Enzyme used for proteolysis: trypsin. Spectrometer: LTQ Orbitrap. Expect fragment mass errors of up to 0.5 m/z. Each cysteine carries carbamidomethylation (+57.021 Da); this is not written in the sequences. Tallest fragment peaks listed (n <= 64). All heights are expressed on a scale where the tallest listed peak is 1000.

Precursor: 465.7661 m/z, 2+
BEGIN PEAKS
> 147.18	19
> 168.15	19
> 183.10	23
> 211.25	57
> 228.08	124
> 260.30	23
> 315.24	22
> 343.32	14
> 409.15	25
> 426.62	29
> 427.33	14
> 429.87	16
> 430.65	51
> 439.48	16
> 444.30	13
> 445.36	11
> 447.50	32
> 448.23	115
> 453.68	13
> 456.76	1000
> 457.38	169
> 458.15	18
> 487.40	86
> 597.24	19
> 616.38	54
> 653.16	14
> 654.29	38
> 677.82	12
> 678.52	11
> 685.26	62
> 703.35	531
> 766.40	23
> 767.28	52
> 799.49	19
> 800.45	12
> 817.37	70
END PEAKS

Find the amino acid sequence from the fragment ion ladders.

Neutral mass 929.518 Da (precursor m/z 465.7661, 2+).

The y-ion series, read from the C-terminus, with a start of 19.018 (water plus a proton):
y1 147.18: +128.16 = K/Q
y2 260.30: +113.12 = L/I
y? 487.40: +227.10 = possibly A + R, or K/Q + V, or L/I + N (order not shown)
y? 616.38: +128.98 = E
y? 703.35: +86.97 = S
y? 817.37: +114.02 = N
How far from the last y ion to MH+? 113.15 = L/I

The b-ion series, read from the N-terminus, with a start of 1.007 (one proton):
b2 228.08: +227.07 = possibly A + R, or K/Q + V, or L/I + N (order not shown)
b3 315.24: +87.16 = S
b4 444.30: +129.06 = E

That gives LNSE[227.10]L(K/Q); these steps do not settle the rest. Each L may be isoleucine.

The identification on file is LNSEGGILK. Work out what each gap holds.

Gap 227.10 -> GGI (227.127)
Total: 929.518 Da calculated, 929.518 Da from the precursor.

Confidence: 99%
Assigned peaks:
147.18: y1
211.25: b2-NH3
228.08: b2
260.30: y2
315.24: b3
444.30: b4
456.76: parent-H2O^2+
487.40: y5
616.38: y6
654.29: b7-NH3
703.35: y7
766.40: b8-H2O
817.37: y8